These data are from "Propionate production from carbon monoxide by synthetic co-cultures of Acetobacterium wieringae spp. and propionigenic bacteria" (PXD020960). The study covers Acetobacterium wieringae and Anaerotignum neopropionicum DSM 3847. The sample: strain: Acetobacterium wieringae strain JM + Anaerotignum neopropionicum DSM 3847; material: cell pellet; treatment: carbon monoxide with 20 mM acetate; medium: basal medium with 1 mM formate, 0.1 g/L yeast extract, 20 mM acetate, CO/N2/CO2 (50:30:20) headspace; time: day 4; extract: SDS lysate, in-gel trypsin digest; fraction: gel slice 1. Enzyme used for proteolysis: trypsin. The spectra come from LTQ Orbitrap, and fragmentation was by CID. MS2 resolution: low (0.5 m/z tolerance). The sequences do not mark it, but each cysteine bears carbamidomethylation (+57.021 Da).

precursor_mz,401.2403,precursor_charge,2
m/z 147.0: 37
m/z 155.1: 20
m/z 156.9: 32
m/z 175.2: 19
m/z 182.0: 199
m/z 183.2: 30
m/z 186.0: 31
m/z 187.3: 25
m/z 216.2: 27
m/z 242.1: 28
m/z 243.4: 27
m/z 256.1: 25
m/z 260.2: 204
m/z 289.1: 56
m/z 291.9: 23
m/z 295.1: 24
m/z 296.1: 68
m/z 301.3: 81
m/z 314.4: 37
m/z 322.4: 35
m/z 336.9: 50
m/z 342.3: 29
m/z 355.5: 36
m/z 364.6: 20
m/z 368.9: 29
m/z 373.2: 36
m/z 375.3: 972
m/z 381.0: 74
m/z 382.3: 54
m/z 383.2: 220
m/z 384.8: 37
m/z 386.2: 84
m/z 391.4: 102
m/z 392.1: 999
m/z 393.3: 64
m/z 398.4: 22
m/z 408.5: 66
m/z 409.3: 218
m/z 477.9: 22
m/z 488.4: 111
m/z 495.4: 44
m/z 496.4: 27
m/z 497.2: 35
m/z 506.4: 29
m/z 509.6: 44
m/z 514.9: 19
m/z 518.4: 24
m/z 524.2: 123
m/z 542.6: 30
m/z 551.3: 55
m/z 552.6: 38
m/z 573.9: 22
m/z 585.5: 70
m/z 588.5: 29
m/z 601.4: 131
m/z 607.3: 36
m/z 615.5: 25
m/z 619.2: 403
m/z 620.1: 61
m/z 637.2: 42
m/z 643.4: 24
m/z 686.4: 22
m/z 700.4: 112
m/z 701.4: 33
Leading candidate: EALLDLK
Confidence: 99%
Molecular formula: C36H64N8O12
Calculated mass: 800.4644 Da
Backbone bonds with an ion: 5 of 6
Stretches of unproven order: E1-A2
Marked peaks: 147.0 y1 | 260.2 y2 | 296.1 b3-H2O | 301.3 y5++ | 375.3 y3 | 392.1 precursor-H2O++ | 409.3 b4-H2O | 488.4 y4 | 524.2 b5-H2O | 601.4 y5